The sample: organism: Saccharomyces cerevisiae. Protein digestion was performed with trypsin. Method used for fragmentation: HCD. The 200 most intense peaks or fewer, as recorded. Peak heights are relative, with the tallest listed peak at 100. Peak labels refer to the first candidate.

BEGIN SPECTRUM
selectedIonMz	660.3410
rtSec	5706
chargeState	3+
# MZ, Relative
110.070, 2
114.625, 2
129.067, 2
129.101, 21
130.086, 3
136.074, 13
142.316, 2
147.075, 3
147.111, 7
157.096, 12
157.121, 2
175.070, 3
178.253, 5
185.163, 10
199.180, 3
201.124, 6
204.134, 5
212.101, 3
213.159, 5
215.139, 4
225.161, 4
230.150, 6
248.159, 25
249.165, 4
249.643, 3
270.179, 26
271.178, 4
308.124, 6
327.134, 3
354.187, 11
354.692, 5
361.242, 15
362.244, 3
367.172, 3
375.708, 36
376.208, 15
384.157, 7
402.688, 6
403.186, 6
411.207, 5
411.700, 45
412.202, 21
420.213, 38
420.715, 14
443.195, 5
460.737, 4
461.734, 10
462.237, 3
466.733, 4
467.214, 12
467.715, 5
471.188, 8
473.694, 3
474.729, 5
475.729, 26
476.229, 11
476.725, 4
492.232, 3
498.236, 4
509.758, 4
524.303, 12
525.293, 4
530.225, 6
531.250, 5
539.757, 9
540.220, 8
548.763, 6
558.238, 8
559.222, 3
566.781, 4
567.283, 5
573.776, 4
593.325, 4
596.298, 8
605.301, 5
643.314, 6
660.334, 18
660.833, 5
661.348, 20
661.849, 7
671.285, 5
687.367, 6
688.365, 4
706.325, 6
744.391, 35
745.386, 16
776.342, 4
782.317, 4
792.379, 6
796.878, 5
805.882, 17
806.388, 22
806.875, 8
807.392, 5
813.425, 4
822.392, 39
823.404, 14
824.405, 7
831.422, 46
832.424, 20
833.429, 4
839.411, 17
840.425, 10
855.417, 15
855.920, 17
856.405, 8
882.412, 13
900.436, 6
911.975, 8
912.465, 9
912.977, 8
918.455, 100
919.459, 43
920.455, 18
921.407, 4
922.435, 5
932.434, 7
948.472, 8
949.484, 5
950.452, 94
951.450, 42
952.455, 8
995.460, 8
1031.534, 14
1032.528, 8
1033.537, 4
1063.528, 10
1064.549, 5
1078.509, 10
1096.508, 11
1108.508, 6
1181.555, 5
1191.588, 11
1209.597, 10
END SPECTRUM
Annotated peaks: y1 (147.111); y2 (248.159); y3 (361.242); y4 (524.303); y5 (687.367); y6 (744.391); y7 (831.422); y8 (918.455); y9 (1031.534); y14++ (805.882); y15++ (855.417); b2 (157.096); b3 (270.179); b9 (948.472); y1-NH3 (130.086); y2-H2O (230.150); y8-H2O (900.436); y14-H2O++ (796.878); a2 (129.101); p+++ (660.334); int SGY (308.124); int SGYY (471.188); Y immonium (136.074); y2 M+1 (249.165); y3 M+1 (362.244); y5 M+1 (688.365); y14++ M+1 (806.388); y7 M+1 (832.424); y7 M+2 (833.429); y15++ M+1 (855.920); y8 M+1 (919.459); y8 M+2 (920.455); b9 M+1 (949.484)
Suggested sequence: GVLVSLNDQISSGYYITK plus a sodium ion in place of a proton (+21.982 Da), site not determined
How sure: fairly high
Lower-ranked matches: nothing close
Neutral mass: 1978.001 Da